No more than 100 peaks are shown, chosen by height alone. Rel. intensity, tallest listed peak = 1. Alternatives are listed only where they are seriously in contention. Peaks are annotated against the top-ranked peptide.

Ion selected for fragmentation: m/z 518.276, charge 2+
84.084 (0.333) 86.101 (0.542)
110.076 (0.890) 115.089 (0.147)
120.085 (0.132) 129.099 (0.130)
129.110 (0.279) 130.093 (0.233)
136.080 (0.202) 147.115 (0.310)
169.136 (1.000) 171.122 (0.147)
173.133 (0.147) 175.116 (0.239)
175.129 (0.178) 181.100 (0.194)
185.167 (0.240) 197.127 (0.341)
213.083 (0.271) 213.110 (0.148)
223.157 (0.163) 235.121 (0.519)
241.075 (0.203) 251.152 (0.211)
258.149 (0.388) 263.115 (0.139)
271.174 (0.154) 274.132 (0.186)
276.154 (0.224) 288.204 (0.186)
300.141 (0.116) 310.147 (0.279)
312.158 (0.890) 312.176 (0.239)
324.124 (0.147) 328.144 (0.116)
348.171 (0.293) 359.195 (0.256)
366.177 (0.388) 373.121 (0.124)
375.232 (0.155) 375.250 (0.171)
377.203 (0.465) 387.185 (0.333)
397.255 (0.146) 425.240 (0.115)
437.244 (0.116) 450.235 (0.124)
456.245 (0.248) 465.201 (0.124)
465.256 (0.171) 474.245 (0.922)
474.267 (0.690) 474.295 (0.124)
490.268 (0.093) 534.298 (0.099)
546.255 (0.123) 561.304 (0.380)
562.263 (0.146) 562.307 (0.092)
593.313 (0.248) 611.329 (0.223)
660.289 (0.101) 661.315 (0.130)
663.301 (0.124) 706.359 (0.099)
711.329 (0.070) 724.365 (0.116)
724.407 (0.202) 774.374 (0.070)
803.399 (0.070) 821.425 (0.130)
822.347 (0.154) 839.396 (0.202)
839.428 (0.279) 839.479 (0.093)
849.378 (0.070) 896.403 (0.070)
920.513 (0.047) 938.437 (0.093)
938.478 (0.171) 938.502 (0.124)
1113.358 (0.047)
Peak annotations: 147.115: y1, 276.154: y2, 377.203: y3, 724.407: y6, 839.428: y7, 938.502: y8, 197.127: b2, 312.158: b3, 425.240: b4, 258.149: y2-H2O, 359.195: y3-H2O, 456.245: y4-H2O, 593.313: y5-H2O, 821.425: y7-H2O, 169.136: a2, 366.177: internal DIH
Top hit: PVDIHPTEK 99%
Calculated mass: 1034.5397 Da | Intensity explained: 29% | Bonds covered: 7 of 8 | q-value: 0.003 | Protein match: DNA gyrase subunit B (gyrB, P55992) | Position in protein: 77-85 | Species: Helicobacter pylori | Measured neutral mass: 1034.537 Da | Specificity: one end was not made by the enzyme

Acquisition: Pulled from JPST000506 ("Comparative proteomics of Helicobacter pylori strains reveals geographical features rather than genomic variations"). Conditions of this sample: organism: Helicobacter pylori. Digestion: trypsin.